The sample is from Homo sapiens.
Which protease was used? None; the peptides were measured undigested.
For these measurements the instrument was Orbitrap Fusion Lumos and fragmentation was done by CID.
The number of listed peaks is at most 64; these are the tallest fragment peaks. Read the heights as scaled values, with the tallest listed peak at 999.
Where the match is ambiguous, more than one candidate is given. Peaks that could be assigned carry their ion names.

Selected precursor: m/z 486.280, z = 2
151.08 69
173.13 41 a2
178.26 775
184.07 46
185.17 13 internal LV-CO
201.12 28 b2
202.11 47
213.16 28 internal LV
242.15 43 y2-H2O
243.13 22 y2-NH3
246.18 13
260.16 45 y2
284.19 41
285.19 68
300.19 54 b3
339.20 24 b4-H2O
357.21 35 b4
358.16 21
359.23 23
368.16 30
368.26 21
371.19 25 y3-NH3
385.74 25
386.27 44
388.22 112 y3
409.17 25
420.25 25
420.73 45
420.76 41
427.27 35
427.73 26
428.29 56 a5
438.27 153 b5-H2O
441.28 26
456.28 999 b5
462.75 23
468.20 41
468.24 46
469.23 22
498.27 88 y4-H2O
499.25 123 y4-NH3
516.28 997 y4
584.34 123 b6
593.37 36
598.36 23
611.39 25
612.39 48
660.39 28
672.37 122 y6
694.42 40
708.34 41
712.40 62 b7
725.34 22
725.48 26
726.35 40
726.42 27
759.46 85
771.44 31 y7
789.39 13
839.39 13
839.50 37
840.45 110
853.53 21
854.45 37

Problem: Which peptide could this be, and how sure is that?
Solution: SLVGVQQQL 0.99